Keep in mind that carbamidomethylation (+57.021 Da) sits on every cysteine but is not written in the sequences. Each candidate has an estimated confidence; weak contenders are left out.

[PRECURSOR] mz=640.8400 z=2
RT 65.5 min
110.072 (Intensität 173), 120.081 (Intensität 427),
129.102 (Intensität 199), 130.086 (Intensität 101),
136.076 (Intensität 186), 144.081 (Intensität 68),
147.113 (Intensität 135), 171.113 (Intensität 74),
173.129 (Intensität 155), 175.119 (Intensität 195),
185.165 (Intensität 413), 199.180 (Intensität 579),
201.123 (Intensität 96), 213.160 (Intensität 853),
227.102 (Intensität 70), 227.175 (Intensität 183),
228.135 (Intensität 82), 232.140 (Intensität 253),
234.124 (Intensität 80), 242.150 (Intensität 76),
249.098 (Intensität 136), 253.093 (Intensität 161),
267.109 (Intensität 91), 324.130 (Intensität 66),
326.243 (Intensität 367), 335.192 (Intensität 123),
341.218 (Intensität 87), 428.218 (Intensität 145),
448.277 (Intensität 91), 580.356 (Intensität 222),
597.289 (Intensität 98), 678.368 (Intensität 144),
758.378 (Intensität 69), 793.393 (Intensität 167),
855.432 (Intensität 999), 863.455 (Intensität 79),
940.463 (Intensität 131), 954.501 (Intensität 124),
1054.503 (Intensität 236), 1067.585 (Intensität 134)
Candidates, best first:
1. LLNFDTELSTK (99%)
Chemical formula: C57H93N13O20; Calculated mass: 1279.6660 Da; Precursor mass error: -0.4 ppm; Bond coverage: 7 of 10; Source protein: E3 ubiquitin-protein ligase RNF213 (RNF213, Q63HN8); Protein's organism: Homo sapiens
Ions assigned: imm(F) 120.081; y1-H2O 129.102; y1-NH3 130.086; y1 147.113; a2 199.180; b2 227.175; y3 335.192; b3 341.218; y4 448.277; y6 678.368; y7 793.393; y8 940.463; y9 1054.503
Probable co-eluting peptide: IVIVPSLNPDGR (2+, m/z 640.37): y1 175.119; b2 213.160; y2 232.140; b3 326.243; y7 758.378; y8 855.432; y9 954.501; y10 1067.585

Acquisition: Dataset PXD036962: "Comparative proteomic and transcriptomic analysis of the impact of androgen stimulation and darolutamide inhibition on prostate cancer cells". The biological source of the sample is Homo sapiens. The sample: strain: VCaP; material: prostate cancer cell line. Proteins were subjected to digestion with trypsin. Fragmentation was carried out by HCD, with Q Exactive Plus as the instrument.